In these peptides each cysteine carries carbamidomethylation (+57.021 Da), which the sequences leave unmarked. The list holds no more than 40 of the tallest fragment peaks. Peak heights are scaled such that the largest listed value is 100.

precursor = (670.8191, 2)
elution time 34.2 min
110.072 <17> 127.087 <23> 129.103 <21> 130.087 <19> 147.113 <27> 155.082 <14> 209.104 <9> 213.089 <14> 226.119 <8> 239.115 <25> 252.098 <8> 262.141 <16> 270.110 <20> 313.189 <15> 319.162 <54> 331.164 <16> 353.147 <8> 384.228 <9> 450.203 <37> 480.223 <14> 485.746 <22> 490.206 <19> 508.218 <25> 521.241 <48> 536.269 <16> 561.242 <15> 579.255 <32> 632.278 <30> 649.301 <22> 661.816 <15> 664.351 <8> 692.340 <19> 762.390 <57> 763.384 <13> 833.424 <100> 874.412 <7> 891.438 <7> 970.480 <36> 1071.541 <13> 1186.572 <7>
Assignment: GPDTHAIQAMGDK (very strong, 99%)
Modifications: none
Calculated mass: 1339.6190 Da
Bond coverage: 11 of 12
Species: Homo sapiens
Ions assigned: 110.072 -> H immonium, 127.087 -> a2, 129.103 -> y1-H2O, 130.087 -> y1-NH3, 147.113 -> y1, 155.082 -> b2, 209.104 -> internal HA, 213.089 -> internal PD, 239.115 -> internal TH, 252.098 -> b3-H2O, 262.141 -> y2, 270.110 -> b3, 313.189 -> internal AIQ, 319.162 -> y3, 353.147 -> b4-H2O, 384.228 -> internal AIQA, 450.203 -> y4, 480.223 -> a5, 485.746 -> y9++, 490.206 -> b5-H2O, 508.218 -> b5, 521.241 -> y5, 536.269 -> y10++, 561.242 -> b6-H2O, 579.255 -> b6, 632.278 -> y6-NH3, 649.301 -> y6, 661.816 -> precursor-H2O++, 692.340 -> b7, 762.390 -> y7, 833.424 -> y8, 874.412 -> b9-NH3, 891.438 -> b9, 970.480 -> y9

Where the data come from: Biological source: Homo sapiens. Fragmentation used: HCD.